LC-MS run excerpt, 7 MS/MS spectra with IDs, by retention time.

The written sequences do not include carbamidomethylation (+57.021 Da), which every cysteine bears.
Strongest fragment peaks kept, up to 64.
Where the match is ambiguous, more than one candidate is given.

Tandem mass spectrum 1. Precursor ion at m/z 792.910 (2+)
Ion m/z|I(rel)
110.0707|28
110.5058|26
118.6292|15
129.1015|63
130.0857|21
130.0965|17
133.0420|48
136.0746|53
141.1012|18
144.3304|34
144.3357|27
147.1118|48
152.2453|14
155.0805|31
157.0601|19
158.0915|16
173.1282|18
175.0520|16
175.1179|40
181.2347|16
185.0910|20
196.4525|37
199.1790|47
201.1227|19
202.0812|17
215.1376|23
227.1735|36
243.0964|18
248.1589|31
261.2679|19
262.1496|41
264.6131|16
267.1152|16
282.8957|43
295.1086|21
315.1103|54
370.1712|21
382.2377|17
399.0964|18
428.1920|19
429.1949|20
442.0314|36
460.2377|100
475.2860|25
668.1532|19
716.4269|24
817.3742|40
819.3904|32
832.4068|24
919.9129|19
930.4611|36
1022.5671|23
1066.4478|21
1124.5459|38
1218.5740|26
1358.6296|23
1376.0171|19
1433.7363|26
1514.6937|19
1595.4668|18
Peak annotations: [(175.1179, "y1"), (262.1496, "y2"), (817.3742, "y8"), (930.4611, "y9"), (1124.5459, "y11"), (1358.6296, "y13"), (227.1735, "b2"), (158.0915, "y1-NH3"), (199.1790, "a2"), (110.0707, "immonium H"), (136.0746, "immonium Y")]
Call: LIAYGHITGNAPDSR
Confidence: 90%
PTMs: none
Calculated monoisotopic mass: 1583.8056 Da
Bonds covered: 6 of 14
Neutral mass: 1583.805 Da

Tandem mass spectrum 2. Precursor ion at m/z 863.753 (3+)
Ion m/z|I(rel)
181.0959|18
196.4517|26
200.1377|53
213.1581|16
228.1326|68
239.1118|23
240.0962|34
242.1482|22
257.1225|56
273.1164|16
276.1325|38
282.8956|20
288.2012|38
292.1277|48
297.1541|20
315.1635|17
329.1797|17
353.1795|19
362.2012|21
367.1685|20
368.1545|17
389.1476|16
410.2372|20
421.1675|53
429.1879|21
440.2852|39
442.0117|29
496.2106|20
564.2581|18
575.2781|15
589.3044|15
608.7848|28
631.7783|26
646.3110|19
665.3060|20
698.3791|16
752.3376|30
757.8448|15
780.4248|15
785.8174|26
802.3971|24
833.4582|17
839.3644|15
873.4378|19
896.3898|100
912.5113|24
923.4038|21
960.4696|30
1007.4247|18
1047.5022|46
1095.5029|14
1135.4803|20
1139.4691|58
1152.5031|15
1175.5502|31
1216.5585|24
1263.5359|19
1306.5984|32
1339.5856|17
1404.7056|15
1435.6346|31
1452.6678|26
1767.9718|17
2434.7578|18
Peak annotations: [(362.2012, "y3"), (564.2581, "y5"), (665.3060, "y6"), (752.3376, "y7"), (839.3644, "y8"), (896.3898, "y9"), (1152.5031, "y11"), (228.1326, "b2"), (315.1635, "b3"), (368.1545, "y7-NH3²⁺"), (1007.4247, "y10-NH3"), (1135.4803, "y11-NH3"), (1263.5359, "y12-NH3"), (631.7783, "y12-H2O²⁺"), (297.1541, "b3-H2O"), (410.2372, "b4-H2O"), (780.4248, "b7-NH3"), (200.1377, "a2"), (273.1164, "internal QGS"), (329.1797, "internal SLQ")]
Call: NLSLQQLQQQQQQQGSSTSDSQK
Confidence: 90%
PTMs: none
Calculated monoisotopic mass: 2588.2426 Da
Bonds covered: 9 of 22
Neutral mass: 2588.237 Da
Further peaks fit a co-eluting peptide: YQEMQSSAGVAGDDLR [z=2] - y2 288.2012, b2 292.1277, b3 421.1675, y5 575.2781, y6 646.3110, y8 802.3971, y9 873.4378, y10 960.4696, y11 1047.5022, y12 1175.5502, y13 1306.5984, y14 1435.6346

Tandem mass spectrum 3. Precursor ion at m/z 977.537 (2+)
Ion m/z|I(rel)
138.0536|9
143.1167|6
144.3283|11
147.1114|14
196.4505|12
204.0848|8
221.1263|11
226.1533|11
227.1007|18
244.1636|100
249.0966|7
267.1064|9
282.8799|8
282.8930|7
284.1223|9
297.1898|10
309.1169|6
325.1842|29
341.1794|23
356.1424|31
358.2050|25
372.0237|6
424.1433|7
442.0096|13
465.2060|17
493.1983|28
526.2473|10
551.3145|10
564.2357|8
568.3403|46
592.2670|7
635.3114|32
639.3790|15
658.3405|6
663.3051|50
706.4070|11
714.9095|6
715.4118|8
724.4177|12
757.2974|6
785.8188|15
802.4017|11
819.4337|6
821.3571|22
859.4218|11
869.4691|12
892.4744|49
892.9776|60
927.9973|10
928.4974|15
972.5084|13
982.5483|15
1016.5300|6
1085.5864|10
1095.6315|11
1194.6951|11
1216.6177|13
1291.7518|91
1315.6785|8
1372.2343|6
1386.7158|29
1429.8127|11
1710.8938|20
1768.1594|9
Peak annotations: [(147.1114, "y1"), (244.1636, "y2"), (358.2050, "y3"), (568.3403, "y5"), (639.3790, "y6"), (869.4691, "y8"), (982.5483, "y9"), (1095.6315, "y10"), (1194.6951, "y11"), (1291.7518, "y12"), (714.9095, "y13²⁺"), (892.4744, "y16²⁺"), (927.9973, "y17²⁺"), (526.2473, "b5"), (663.3051, "b6"), (859.4218, "b8"), (972.5084, "b9"), (1085.5864, "b10"), (1315.6785, "b12"), (658.3405, "b12²⁺"), (1386.7158, "b13"), (1710.8938, "b16"), (226.1533, "y2-H2O"), (341.1794, "y3-NH3"), (551.3145, "y5-NH3"), (143.1167, "a2"), (635.3114, "a6"), (227.1007, "internal PE"), (249.0966, "internal EH-H2O"), (267.1064, "internal EH"), (325.1842, "internal PLN"), (356.1424, "internal PEE"), (493.1983, "internal PEEH"), (715.4118, "y13²⁺ M+1"), (892.9776, "y16²⁺ M+1"), (928.4974, "y17²⁺ M+1")]
Call: VAPEEHPVLLTEAPLNPK
Confidence: 99%
PTMs: none
Calculated monoisotopic mass: 1953.0571 Da
Bonds covered: 13 of 17
Neutral mass: 1953.059 Da

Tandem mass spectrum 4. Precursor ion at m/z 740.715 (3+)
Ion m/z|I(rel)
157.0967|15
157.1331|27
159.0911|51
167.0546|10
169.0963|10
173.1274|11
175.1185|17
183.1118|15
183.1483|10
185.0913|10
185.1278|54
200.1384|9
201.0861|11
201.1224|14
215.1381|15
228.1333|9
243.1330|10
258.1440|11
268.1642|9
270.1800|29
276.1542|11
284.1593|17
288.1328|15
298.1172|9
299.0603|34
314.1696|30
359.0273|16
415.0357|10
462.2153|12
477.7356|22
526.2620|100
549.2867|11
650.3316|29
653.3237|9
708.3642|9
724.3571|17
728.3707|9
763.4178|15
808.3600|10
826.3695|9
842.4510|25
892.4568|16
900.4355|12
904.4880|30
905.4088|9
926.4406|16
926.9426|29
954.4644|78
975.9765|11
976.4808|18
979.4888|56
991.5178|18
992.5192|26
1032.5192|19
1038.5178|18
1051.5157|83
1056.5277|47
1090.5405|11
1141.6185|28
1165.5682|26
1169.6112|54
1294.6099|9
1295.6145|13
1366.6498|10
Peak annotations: [(728.3707, "y5"), (954.4644, "y7"), (477.7356, "y7²⁺"), (1051.5157, "y8"), (526.2620, "y8²⁺"), (926.4406, "y15²⁺"), (975.9765, "y16²⁺"), (1032.5192, "y17²⁺"), (157.0967, "b2"), (270.1800, "b3"), (1056.5277, "b10"), (1169.6112, "b11"), (1038.5178, "b10-H2O"), (1141.6185, "a11"), (808.3600, "internal PEYRFD"), (926.9426, "y15²⁺ M+1"), (976.4808, "y16²⁺ M+1")]
Call: GVLVGEREDTLPPEYRFDK
Confidence: 90%
PTMs: none
Calculated monoisotopic mass: 2219.1222 Da
Bonds covered: 7 of 18
Neutral mass: 2219.123 Da

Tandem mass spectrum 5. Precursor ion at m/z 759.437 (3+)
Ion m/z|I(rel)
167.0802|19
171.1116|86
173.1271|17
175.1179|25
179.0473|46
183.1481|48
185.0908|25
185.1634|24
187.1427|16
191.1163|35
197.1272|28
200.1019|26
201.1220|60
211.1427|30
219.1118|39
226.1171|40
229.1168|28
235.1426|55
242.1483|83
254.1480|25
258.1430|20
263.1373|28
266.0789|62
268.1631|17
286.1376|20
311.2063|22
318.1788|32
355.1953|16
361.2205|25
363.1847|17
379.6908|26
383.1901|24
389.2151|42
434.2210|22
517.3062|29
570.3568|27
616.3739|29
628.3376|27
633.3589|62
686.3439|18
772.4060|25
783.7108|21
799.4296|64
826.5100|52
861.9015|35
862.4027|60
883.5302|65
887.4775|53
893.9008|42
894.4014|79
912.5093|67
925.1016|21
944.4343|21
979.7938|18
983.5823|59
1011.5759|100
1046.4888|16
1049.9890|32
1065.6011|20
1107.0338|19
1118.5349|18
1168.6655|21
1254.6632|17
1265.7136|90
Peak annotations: [(175.1179, "y1"), (517.3062, "y4"), (616.3739, "y5"), (826.5100, "y7"), (883.5302, "y8"), (1168.6655, "y11"), (1265.7136, "y12"), (633.3589, "y12²⁺"), (686.3439, "b6"), (799.4296, "b7"), (912.5093, "b8"), (1011.5759, "b9"), (191.1163, "b3-H2O²⁺"), (983.5823, "a9"), (254.1480, "internal VPG"), (268.1631, "internal GPI"), (286.1376, "internal GVE"), (383.1901, "internal PGVE")]
Call: LREGETIIVPGVEGPIVTQIR
Confidence: 99%
PTMs: none
Calculated monoisotopic mass: 2275.2900 Da
Bonds covered: 10 of 20
Neutral mass: 2275.289 Da
Further peaks fit a co-eluting peptide: AVAFVPISGWHGDNM[Oxidation]LEASEK [z=3] - b2 171.1116, b3 242.1483, y3 363.1847, b4 389.2151, y4 434.2210

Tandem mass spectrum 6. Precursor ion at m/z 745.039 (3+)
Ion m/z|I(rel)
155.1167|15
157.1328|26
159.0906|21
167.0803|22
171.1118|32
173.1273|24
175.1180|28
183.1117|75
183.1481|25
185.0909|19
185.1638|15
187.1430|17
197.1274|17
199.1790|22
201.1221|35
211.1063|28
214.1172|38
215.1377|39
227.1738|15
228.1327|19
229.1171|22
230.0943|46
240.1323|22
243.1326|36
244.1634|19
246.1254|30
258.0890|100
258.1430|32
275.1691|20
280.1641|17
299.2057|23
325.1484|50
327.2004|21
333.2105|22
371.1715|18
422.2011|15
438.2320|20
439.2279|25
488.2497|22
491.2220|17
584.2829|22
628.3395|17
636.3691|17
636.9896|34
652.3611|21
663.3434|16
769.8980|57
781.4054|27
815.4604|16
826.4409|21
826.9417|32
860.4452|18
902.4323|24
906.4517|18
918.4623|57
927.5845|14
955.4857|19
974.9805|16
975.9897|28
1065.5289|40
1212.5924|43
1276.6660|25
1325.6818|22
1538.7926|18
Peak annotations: [(275.1691, "y2"), (438.2320, "y3"), (652.3611, "y5"), (781.4054, "y6"), (918.4623, "y7"), (1065.5289, "y8"), (1212.5924, "y9"), (1325.6818, "y10"), (663.3434, "y10²⁺"), (1538.7926, "y13"), (769.8980, "y13²⁺"), (826.4409, "y14²⁺"), (906.4517, "y15²⁺"), (636.9896, "y16³⁺"), (211.1063, "b2"), (325.1484, "b3"), (422.2011, "b4"), (258.1430, "y2-NH3"), (183.1117, "a2"), (214.1172, "internal GGV"), (228.1327, "internal IGG"), (327.2004, "internal IGGV"), (371.1715, "internal PCI"), (584.2829, "internal PCIGGV"), (826.9417, "y14²⁺ M+1")]
Call: [Gln->pyro-Glu]-QVNPCIGGVIFFHETLYQK
Confidence: 99%
PTMs: cyclisation to pyroglutamate on the N-terminus
Calculated monoisotopic mass: 2232.1038 Da
Bonds covered: 13 of 18
Neutral mass: 2232.095 Da

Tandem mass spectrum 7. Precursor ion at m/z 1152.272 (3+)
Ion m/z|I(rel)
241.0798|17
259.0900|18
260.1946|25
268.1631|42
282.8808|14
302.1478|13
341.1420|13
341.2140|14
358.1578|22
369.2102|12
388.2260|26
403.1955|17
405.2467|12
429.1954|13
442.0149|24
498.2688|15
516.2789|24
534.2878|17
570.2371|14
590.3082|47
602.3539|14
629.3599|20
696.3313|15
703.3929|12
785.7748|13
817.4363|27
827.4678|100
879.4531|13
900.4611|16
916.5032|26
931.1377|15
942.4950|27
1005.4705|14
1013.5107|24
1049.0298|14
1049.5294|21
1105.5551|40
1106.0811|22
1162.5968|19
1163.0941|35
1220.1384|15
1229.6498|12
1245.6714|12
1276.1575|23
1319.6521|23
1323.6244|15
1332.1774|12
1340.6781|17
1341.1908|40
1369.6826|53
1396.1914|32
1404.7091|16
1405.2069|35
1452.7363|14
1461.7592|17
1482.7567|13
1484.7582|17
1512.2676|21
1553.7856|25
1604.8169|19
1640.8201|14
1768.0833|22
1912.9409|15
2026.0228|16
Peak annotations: [(260.1946, "y2"), (590.3082, "y6"), (703.3929, "y7"), (817.4363, "y8"), (916.5032, "y9"), (1369.6826, "y13"), (1482.7567, "y14"), (1553.7856, "y15"), (1640.8201, "y16"), (1912.9409, "y19"), (2026.0228, "y20"), (1013.5107, "y20²⁺"), (1049.0298, "y21²⁺"), (1162.5968, "y23²⁺"), (1276.1575, "y25²⁺"), (1340.6781, "y26²⁺"), (1404.7091, "y27²⁺"), (534.2878, "b5"), (1461.7592, "b28²⁺"), (1332.1774, "y26-NH3²⁺"), (1396.1914, "y27-NH3²⁺"), (268.1631, "b3-H2O"), (516.2789, "b5-H2O"), (629.3599, "b6-H2O"), (1452.7363, "b28-H2O²⁺"), (341.2140, "internal LNL"), (1049.5294, "y21²⁺ M+1"), (1163.0941, "y23²⁺ M+1"), (1341.1908, "y26²⁺ M+1"), (1405.2069, "y27²⁺ M+1")]
Call: LTAFTIQENLNLALNSASAIGCHVVNIGASDLK
Confidence: 99%
PTMs: only the fixed ones
Calculated monoisotopic mass: 3453.7926 Da
Bonds covered: 18 of 32
Neutral mass: 3453.794 Da

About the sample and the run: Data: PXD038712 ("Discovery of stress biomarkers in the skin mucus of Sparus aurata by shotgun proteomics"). In terms of species, the sample is from Sparus aurata. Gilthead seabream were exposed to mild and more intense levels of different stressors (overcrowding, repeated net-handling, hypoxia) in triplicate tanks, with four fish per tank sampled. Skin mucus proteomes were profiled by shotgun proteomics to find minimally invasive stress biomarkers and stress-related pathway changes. Digestion: trypsin. Instrument = Q Exactive.